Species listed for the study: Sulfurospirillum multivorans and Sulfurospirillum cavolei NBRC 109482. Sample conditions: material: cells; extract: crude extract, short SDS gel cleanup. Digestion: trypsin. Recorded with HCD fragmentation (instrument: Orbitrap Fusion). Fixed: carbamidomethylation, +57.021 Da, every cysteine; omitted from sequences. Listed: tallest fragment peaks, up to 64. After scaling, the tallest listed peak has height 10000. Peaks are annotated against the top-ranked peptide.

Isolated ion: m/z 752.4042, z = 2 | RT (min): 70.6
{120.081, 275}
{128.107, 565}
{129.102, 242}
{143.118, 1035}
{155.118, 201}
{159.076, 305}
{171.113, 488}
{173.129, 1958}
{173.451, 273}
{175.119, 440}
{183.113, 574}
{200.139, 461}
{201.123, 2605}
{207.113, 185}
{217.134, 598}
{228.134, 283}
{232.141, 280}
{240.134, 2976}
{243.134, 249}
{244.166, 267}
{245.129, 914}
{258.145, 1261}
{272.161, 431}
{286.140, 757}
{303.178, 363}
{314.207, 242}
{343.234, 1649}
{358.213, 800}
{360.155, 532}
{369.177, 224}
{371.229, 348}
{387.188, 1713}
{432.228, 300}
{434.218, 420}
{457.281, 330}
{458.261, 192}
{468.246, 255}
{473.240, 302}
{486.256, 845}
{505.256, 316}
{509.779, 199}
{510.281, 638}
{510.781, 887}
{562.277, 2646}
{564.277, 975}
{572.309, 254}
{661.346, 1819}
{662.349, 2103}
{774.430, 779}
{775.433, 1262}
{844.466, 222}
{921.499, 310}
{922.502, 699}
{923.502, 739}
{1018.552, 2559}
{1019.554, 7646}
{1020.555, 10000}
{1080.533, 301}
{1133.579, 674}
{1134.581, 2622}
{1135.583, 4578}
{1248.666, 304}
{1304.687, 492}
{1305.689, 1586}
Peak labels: 175.12 is y_1 +R, 232.14 is y_2 +G, 303.18 is y_3 +A, 434.22 is y_4 +M, 505.26 is y_5 +A, 562.28 is y_6 +G, 661.35 is y_7 +V, 774.43 is y_8 +L, 921.50 is y_9 +F, 1018.55 is y_10 +P, 509.78 is y_10++, 1133.58 is y_11 +D, 201.12 is b_2 +VT, 258.15 is b_3 +G, 371.23 is b_4 +I, 486.26 is b_5 +D, 183.11 is b_2-H2O, 240.13 is b_3-H2O, 468.25 is b_5-H2O, 173.13 is a_2, 343.23 is a_4, 458.26 is a_5, 228.13 is internal VGA, 272.16 is internal TGI, 286.14 is internal GID, 358.21 is internal PFL, 360.16 is internal DPF, 387.19 is internal TGID, 457.28 is internal PFLV, 473.24 is internal IDPF, 120.08 is immonium F
Candidate sequences:
#1 VTGIDPFLVGAMAGR (0.99)
Modifications: none | Calculated monoisotopic mass: 1502.7915 Da | Precursor mass error: +1.5 ppm | Share of listed intensity explained: 41% | Backbone bonds with an ion: 13 of 14 | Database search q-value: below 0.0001 | Order taken from the database: V1-T2